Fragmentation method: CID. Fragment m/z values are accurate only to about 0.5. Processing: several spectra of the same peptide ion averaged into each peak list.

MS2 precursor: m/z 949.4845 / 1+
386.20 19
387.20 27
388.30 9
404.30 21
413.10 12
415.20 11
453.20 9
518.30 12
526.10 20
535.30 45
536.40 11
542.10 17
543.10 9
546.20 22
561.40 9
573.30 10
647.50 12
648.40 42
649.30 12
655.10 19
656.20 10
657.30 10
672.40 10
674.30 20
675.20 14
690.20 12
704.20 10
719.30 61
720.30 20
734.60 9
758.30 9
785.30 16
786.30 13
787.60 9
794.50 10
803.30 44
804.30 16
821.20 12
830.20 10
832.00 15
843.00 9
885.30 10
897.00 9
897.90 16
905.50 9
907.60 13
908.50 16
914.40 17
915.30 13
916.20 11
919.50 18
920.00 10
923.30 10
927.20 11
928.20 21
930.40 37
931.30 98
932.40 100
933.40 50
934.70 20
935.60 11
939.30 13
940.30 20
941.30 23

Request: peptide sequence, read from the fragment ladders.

Precursor at m/z 949.4845 and 1+, hence neutral mass 948.477 Da.

y-ion series, C-terminus onward, starting at 19.018 (water plus a proton):
y? 535.30: +516.28 = a gap of unknown composition
y? 648.40: +113.10 = L/I
y? 719.30: +70.90 = A
Difference between MH+ and the last y ion: 230.18 = a mass that would fit D + D, or E + T, or M + V

From a start of one proton (1.007), the b ions read from the N-terminal end:
b? 415.20: +414.19 = a gap of unknown composition
b? 546.20: +131.00 = M
b? 674.30: +128.10 = K/Q
b? 803.30: +129.00 = E
From the last b ion up to MH+ less water: 128.17 = K/Q

Combined: [230.18 Da]ALM(K/Q)E(K/Q). These steps give only the mass of each gap. L is written for L/I.

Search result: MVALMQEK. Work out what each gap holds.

- MV: calculated 230.109, observed 230.18
The peptide's calculated mass is 948.477 Da.

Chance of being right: 99%
Matched peaks:
  932.40 prec-NH3+
  931.30 prec-H2O+
  719.30 y6+
  535.30 y4+
  803.30 b7+
  648.40 y5+
  387.20 a4+ or y3-NH3+
  546.20 b5+
  720.30 y6+ M+1
  674.30 b6+
  386.20 y3-H2O+
  785.30 b7-H2O+
  804.30 b7+ M+1
  518.30 a5+
  649.30 y5+ M+1
  536.40 y4+ M+1
  415.20 b4+